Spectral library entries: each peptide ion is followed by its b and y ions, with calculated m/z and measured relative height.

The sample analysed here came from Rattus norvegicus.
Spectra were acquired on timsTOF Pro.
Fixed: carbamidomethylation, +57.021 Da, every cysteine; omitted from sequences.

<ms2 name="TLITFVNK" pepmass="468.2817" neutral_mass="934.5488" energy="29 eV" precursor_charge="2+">
<mass>215.139 360.224 507.293 608.340 721.424 834.508</mass>
<abundance>29 58 33 98 100 14</abundance>
<ion>"b2+" "y3+" "y4+" "y5+" "y6+" "y7+"</ion>
</ms2>

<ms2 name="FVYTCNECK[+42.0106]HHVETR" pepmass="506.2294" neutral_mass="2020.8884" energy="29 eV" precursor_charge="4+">
<mass>247.144 276.167 321.172 389.701 405.209 410.207 474.754 504.278 511.255 554.769 619.291 622.757 641.337 671.286 676.312 756.328 778.395 785.329 806.851 888.383 914.371 948.501 1108.532 1237.574</mass>
<abundance>40 40 81 51 62 24 57 21 22 96 23 43 39 6 82 100 51 32 70 37 23 63 11 12</abundance>
<ion>"b2+" "y2+" "y5++" "y6++" "y3+" "b3+" "y7++" "y4+" "b4+" "y8++" "y9++" "b9++" "y5+" "b5+" "y10++" "y11++" "y6+" "b6+" "y12++" "y13++" "b7+" "y7+" "y8+" "y9+"</ion>
</ms2>

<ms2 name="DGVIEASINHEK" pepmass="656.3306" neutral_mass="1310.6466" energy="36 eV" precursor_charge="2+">
<mass>272.124 276.155 385.208 413.214 514.251 527.257 585.288 640.341 727.373 785.404 798.410 927.453 1036.506 1040.537</mass>
<abundance>31 20 46 71 34 77 34 65 38 13 65 100 72 61</abundance>
<ion>"b3+" "y2+" "b4+" "y3+" "b5+" "y4+" "b6+" "y5+" "y6+" "b8+" "y7+" "y8+" "b10+" "y9+"</ion>
</ms2>